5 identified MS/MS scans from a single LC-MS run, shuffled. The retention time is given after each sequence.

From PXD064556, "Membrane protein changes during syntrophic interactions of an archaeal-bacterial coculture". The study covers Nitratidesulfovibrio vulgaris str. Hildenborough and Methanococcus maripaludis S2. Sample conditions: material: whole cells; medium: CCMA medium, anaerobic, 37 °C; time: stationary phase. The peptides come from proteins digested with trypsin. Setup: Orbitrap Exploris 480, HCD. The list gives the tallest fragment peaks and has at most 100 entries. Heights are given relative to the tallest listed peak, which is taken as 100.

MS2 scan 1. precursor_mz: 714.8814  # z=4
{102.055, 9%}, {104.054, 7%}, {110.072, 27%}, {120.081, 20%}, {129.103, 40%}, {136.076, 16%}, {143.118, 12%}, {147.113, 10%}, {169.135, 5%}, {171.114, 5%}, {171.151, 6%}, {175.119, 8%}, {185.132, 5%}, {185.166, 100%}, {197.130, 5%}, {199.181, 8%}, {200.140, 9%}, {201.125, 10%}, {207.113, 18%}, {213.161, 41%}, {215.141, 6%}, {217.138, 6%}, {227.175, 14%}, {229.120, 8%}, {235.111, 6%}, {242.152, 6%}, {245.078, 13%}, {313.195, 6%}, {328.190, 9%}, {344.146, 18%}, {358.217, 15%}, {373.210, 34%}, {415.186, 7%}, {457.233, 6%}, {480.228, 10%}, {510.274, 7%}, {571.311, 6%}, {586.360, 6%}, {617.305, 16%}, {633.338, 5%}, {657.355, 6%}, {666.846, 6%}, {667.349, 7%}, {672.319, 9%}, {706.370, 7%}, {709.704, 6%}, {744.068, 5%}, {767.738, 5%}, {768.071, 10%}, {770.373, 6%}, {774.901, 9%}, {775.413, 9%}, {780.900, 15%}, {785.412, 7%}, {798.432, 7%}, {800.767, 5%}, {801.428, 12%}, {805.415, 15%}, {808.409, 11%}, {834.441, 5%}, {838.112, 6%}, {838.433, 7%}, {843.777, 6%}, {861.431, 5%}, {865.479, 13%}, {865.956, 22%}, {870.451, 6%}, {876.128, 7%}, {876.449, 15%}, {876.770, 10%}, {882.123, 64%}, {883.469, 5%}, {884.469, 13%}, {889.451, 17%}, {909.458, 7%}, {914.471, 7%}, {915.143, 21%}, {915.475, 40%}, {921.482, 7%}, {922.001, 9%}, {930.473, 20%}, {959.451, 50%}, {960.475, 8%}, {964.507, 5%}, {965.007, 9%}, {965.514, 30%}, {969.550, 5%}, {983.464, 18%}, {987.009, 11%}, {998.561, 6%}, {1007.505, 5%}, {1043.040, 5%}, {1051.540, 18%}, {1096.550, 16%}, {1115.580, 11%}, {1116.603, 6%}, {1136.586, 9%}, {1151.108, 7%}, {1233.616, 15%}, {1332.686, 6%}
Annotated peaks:
| m/z | ion |
|---|---|
| 185.166 | a_2+ |
| 882.123 | y_23+++ |
| 213.161 | b_2+ |
| 129.103 | y_1-H2O+ |
| 915.475 | y_24+++ 13C |
| 373.210 | y_3+ |
| 110.072 | H immonium |
| 865.956 | y_15++ |
| 915.143 | y_24+++ |
| 930.473 | y_16++ |
| 983.464 | y_8+ |
| 1051.540 | y_18++ |
| 344.146 | VDE internal |
| 617.305 | y_10++ |
| 1096.550 | y_9+ |
| 1233.616 | y_10+ |
| 780.900 | y_13++ |
| 245.078 | DE internal |
| 884.469 | b_8+ |
| 143.118 | VA-CO internal |
| 1115.580 | y_19++ |
| 987.009 | y_17++ |
| 768.071 | y_20+++ 13C |
| 201.125 | EV-CO internal |
| 147.113 | y_1+ |
| 102.055 | E immonium |
| 200.140 | AK internal |
| 328.190 | b_3+ |
| 229.120 | EV internal |
| 921.482 | y_16-H2O++ |
| 1151.108 | y_20++ |
| 510.274 | y_4+ |
| 415.186 | DEVA internal |
| 667.349 | y_11++ 13C |
| 104.054 | M immonium |
| 457.233 | b_4+ |
| 843.777 | y_22+++ |
| 666.846 | y_11++ |
| 1332.686 | y_11+ |
| 1043.040 | y_18-NH3++ |
| 767.738 | y_20+++ |
| 800.767 | y_21+++ |
| 171.114 | VA internal |
| 744.068 | y_19+++ |
Likeliest peptide: IVDEVAKEIEGIEVVHINVMEHPEK
Probability: 99%
Runners-up: none close
RT (min): 36.0

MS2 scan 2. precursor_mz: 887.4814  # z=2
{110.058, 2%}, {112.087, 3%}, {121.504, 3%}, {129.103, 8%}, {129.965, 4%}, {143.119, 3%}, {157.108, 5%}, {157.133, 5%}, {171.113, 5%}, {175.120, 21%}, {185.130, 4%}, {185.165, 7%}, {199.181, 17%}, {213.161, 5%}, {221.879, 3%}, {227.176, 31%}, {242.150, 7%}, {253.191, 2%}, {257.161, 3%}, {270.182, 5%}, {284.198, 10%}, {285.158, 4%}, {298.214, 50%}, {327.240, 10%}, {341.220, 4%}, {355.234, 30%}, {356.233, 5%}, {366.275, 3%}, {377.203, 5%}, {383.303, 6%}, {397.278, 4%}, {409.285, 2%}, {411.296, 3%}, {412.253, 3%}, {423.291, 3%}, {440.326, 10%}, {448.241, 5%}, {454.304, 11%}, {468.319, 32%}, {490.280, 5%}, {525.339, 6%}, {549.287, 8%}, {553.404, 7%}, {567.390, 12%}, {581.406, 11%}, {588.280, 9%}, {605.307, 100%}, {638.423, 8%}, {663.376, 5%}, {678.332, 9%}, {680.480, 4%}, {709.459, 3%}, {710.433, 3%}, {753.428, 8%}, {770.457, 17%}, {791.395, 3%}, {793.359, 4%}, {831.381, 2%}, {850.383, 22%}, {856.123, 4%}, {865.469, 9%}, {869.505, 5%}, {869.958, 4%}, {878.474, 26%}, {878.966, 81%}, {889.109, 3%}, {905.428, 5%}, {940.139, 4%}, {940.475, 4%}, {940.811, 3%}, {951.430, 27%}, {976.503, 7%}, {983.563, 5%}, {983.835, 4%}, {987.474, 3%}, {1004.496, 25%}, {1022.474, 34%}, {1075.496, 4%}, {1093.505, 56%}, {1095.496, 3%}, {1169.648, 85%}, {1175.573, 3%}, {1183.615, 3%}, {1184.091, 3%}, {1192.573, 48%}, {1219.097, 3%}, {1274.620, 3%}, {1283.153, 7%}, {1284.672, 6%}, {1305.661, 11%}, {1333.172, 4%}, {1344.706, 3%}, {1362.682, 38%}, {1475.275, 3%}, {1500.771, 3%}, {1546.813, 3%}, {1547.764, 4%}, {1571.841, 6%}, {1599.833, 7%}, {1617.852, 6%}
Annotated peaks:
| m/z | ion |
|---|---|
| 605.307 | b_5+ |
| 1169.648 | y_11+ |
| 878.966 | precursor-NH3++ |
| 878.474 | precursor-H2O++ |
| 1004.496 | b_8+ |
| 175.120 | y_1+ |
| 770.457 | y_8+ |
| 284.198 | LAV internal |
| 588.280 | b_5-NH3+ |
| 753.428 | y_8-NH3+ |
| 1599.833 | b_15+ |
| 976.503 | a_8+ |
| 242.150 | GLA internal |
| 1284.672 | y_12+ |
| 1617.852 | y_15+ |
| 1571.841 | a_15+ |
| 983.563 | y_10+ |
| 157.108 | y_1-H2O+ |
| 490.280 | b_4+ |
| 905.428 | b_7+ |
| 341.220 | GLAV internal |
| 791.395 | b_6+ |
| 257.161 | y_2-NH3+ |
| 112.087 | R-NH3 immonium |
| 987.474 | b_8-NH3+ |
| 1500.771 | b_14+ |
Likeliest peptide: RSFVDWNVPGTGLAVR
Probability: 99%
Runners-up: none close
Another precursor seems to contribute: LIAIGIVAATGDETATEK, 2+, precursor 886.99. Ions: b_2+ 227.176, b_3+ 298.214, y_3+ 377.203, b_4+ 411.296, y_4+ 448.241, b_5+ 468.319, y_5+ 549.287, b_6+ 581.406, y_6+ 678.332, y_7+ 793.359, y_8+ 850.383, y_9+ 951.430, y_10+ 1022.474, y_11+ 1093.505, y_12+ 1192.573, y_13+ 1305.661, y_14+ 1362.682
RT (min): 32.0

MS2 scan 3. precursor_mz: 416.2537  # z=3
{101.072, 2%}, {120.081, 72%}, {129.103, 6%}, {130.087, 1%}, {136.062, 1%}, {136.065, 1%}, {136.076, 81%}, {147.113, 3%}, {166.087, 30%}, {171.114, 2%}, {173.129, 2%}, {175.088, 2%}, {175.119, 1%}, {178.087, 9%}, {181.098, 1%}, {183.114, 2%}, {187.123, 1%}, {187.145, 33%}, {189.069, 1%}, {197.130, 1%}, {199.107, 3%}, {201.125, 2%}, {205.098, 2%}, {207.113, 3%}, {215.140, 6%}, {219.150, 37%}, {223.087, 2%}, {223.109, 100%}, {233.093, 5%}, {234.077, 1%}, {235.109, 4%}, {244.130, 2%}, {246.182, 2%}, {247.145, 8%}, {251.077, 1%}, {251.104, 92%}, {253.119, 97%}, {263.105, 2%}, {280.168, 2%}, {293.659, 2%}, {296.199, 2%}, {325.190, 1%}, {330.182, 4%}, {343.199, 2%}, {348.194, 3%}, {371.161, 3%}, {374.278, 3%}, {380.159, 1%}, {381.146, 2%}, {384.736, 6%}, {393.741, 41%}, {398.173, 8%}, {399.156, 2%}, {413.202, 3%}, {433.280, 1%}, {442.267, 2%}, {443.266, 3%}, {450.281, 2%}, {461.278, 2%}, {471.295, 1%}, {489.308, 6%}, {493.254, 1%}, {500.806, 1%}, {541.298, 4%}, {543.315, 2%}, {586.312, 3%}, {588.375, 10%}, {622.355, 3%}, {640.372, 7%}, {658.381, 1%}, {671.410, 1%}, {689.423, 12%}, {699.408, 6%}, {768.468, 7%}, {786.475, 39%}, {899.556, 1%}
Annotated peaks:
| m/z | ion |
|---|---|
| 120.081 | F immonium |
| 393.741 | y_7++ |
| 786.475 | y_7+ |
| 219.150 | a_2+ |
| 689.423 | y_6+ |
| 588.375 | y_5+ |
| 247.145 | b_2+ |
| 768.468 | y_7-H2O+ |
| 640.372 | PTVDKV internal |
| 384.736 | y_7-H2O++ |
| 489.308 | y_4+ |
| 129.103 | y_1-H2O+ |
| 330.182 | b_3-H2O+ |
| 541.298 | PTVDK internal |
| 348.194 | b_3+ |
| 443.266 | b_4-H2O+ |
| 147.113 | y_1+ |
| 413.202 | PTVD internal |
| 374.278 | y_3+ |
| 450.281 | y_8++ |
| 442.267 | VDKV internal |
| 461.278 | b_4+ |
| 246.182 | y_2+ |
| 343.199 | VDK internal |
| 130.087 | y_1-NH3+ |
| 899.556 | y_8+ |
| 500.806 | y_9++ |
| 671.410 | y_6-H2O+ |
| 433.280 | a_4+ |
| 471.295 | y_4-H2O+ |
Likeliest peptide: FVTLPTVDKVK
Probability: 99%
Runners-up: none close
RT (min): 23.7

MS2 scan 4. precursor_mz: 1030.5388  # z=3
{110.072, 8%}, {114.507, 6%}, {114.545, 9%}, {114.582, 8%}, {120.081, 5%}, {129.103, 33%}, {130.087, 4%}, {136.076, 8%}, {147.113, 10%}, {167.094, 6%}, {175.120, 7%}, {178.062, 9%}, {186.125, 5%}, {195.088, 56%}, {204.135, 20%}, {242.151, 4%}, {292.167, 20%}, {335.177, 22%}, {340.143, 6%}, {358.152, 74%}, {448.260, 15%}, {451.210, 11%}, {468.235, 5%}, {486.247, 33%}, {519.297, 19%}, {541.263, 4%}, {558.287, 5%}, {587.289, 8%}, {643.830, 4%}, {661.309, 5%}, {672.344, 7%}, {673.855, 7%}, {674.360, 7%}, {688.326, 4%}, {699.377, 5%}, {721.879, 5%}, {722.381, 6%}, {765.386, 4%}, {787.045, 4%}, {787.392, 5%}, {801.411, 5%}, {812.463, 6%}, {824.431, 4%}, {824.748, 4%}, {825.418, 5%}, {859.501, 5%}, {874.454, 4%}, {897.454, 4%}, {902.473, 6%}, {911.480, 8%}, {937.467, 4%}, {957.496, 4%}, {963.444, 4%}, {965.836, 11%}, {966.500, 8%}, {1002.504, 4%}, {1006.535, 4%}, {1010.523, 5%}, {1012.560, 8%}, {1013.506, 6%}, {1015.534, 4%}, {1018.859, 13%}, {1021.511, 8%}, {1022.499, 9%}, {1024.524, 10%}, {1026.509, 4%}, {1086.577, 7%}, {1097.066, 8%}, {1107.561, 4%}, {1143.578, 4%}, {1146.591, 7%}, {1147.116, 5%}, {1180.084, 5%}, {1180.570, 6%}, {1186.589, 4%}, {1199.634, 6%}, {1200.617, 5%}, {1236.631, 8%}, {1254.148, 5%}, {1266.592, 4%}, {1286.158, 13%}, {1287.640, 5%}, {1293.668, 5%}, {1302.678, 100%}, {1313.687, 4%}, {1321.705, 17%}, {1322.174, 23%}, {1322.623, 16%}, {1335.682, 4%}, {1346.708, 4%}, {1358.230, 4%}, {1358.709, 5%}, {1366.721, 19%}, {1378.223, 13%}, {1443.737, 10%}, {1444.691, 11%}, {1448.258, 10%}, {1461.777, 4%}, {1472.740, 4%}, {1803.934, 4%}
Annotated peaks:
| m/z | ion |
|---|---|
| 1302.678 | y_24++ |
| 358.152 | b_3+ |
| 195.088 | b_2+ |
| 486.247 | b_4+ |
| 129.103 | y_1-H2O+ |
| 335.177 | y_3+ |
| 204.135 | y_2+ |
| 292.167 | YK internal |
| 1366.721 | y_25++ |
| 519.297 | y_5+ |
| 448.260 | y_4+ |
| 1286.158 | b_23++ |
| 1378.223 | b_25++ |
| 965.836 | y_26+++ |
| 1024.524 | precursor-H2O+++ |
| 1448.258 | y_26++ |
| 1443.737 | b_26++ |
| 147.113 | y_1+ |
| 1236.631 | b_22++ |
| 1097.066 | y_20++ |
| 136.076 | Y immonium |
| 911.480 | y_25+++ |
| 587.289 | b_10++ |
| 110.072 | H immonium |
| 1146.591 | y_21++ |
| 672.344 | b_12++ |
| 674.360 | y_12++ 13C |
| 673.855 | y_12++ |
| 902.473 | y_17++ |
| 340.143 | b_3-H2O+ |
| 722.381 | b_13++ 13C |
| 167.094 | a_2+ |
| 468.235 | b_4-H2O+ |
| 1180.084 | b_21++ |
| 120.081 | F immonium |
| 186.125 | y_2-H2O+ |
| 1293.668 | y_24-H2O++ |
| 1254.148 | y_23++ |
| 859.501 | y_8+ |
| 721.879 | b_13++ |
| 897.454 | b_8+ |
| 1803.934 | y_17+ |
| 130.087 | y_1-NH3+ |
| 957.496 | y_9-NH3+ |
| 824.431 | y_15++ |
| 765.386 | b_14++ |
| 643.830 | b_11++ |
| 1346.708 | y_12+ |
| 1358.230 | y_25-NH3++ |
| 242.151 | QL internal |
| 541.263 | PSQVE internal |
| 1026.509 | b_9+ |
Likeliest peptide: GHYKPSQVEFIGVSVDESRDQLVALMGK
Probability: 99%
Runners-up: none close
RT (min): 36.7

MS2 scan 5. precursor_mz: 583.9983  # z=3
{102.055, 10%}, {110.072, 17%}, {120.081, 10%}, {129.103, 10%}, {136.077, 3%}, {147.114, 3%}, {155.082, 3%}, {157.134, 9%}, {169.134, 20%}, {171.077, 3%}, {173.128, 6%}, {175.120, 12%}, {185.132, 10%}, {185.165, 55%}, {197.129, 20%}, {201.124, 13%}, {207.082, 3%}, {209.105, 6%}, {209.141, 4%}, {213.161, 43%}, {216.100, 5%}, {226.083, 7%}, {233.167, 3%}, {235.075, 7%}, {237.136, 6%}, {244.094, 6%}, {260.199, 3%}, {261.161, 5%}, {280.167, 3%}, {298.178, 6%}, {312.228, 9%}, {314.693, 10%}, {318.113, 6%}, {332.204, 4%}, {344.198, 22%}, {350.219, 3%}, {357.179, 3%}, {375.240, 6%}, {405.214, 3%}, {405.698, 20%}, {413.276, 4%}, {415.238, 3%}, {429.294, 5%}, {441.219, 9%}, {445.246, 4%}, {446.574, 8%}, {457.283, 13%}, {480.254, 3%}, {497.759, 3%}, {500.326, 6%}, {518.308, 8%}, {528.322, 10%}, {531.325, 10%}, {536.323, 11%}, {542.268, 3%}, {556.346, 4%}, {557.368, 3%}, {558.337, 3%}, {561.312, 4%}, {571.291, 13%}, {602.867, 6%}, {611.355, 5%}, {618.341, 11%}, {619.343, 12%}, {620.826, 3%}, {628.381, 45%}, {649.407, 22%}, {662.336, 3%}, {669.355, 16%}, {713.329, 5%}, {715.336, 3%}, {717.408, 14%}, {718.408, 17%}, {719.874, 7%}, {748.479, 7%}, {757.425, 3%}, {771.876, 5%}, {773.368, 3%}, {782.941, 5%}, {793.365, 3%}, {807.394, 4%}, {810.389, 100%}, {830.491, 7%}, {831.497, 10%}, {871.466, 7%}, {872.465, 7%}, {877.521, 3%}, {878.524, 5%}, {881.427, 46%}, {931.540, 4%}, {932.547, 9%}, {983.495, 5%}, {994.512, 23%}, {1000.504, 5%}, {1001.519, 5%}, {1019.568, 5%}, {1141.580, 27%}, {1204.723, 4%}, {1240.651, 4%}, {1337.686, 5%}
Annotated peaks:
| m/z | ion |
|---|---|
| 810.389 | y_7+ |
| 185.165 | a_2+ |
| 881.427 | y_8+ |
| 213.161 | b_2+ |
| 1141.580 | y_10+ |
| 994.512 | y_9+ |
| 344.198 | PVF internal |
| 169.134 | PV-CO internal |
| 197.129 | PV internal |
| 405.698 | y_7++ |
| 110.072 | H immonium |
| 669.355 | y_12++ |
| 571.291 | y_10++ |
| 457.283 | PVFL internal |
| 201.124 | VT internal |
| 175.120 | y_1+ |
| 102.055 | E immonium |
| 528.322 | PVFLA internal |
| 120.081 | F immonium |
| 312.228 | b_3+ |
| 441.219 | y_8++ |
| 719.874 | y_13++ |
| 173.128 | VT-CO internal |
| 298.178 | VTP internal |
| 261.161 | FL internal |
| 713.329 | y_6+ |
| 1337.686 | y_12+ |
| 1240.651 | y_11+ |
| 413.276 | b_4+ |
| 445.246 | TPVF internal |
| 155.082 | PG internal |
| 405.214 | y_3+ |
| 280.167 | VTP-H2O internal |
| 480.254 | y_13+++ |
| 497.759 | y_9++ |
| 233.167 | FL-CO internal |
| 793.365 | y_7-NH3+ |
| 620.826 | y_11++ |
| 542.268 | y_4+ |
Likeliest peptide: VIVTPVFLAPGNHTER
Probability: 99%
Runners-up: none close
RT (min): 28.7